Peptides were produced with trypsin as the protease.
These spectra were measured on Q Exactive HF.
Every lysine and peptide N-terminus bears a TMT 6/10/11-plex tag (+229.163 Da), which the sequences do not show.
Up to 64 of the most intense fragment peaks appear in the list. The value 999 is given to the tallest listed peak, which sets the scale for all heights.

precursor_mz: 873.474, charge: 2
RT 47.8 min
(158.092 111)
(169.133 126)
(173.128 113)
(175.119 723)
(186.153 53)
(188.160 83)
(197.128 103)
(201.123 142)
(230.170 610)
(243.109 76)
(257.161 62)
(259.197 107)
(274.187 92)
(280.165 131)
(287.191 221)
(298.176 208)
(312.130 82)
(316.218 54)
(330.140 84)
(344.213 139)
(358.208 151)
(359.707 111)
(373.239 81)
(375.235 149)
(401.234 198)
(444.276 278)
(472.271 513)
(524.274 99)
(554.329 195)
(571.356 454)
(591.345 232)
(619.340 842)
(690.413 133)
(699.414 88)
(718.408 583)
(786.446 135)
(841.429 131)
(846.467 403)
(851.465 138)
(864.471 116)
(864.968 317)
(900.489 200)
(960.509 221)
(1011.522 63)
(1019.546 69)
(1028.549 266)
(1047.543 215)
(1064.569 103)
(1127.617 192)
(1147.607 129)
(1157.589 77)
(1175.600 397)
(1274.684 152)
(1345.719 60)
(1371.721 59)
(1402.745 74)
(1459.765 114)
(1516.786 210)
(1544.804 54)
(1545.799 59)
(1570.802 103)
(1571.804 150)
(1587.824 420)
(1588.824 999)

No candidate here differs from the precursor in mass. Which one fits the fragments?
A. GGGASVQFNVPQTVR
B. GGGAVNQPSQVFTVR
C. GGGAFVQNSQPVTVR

Best fit: C

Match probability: 99%
Annotation: [(175.119, "y1"), (274.187, "y2"), (375.235, "y3"), (571.356, "y5"), (699.414, "y6"), (786.446, "y7"), (900.489, "y8"), (1028.549, "y9"), (1127.617, "y10"), (1274.684, "y11"), (1345.719, "y12"), (1402.745, "y13"), (1459.765, "y14"), (287.191, "b1"), (344.213, "b2"), (401.234, "b3"), (472.271, "b4"), (619.340, "b5"), (718.408, "b6"), (846.467, "b7"), (960.509, "b8"), (1047.543, "b9"), (1175.600, "b10"), (1371.721, "b12"), (158.092, "y1-NH3"), (257.161, "y2-NH3"), (358.208, "y3-NH3"), (554.329, "y5-NH3"), (1011.522, "y9-NH3"), (1157.589, "b10-H2O"), (259.197, "a1"), (316.218, "a2"), (373.239, "a3"), (444.276, "a4"), (591.345, "a5"), (690.413, "a6"), (1019.546, "a9"), (1147.607, "a10"), (864.471, "precursor-H2O++"), (864.968, "precursor-NH3++"), (169.133, "internal PV-CO"), (173.128, "internal VT-CO"), (197.128, "internal PV"), (201.123, "internal VT"), (243.109, "internal QN"), (280.165, "internal PVT-H2O"), (298.176, "internal PVT"), (312.130, "internal QNS-H2O"), (330.140, "internal QNS"), (230.170, "cleaved tag")]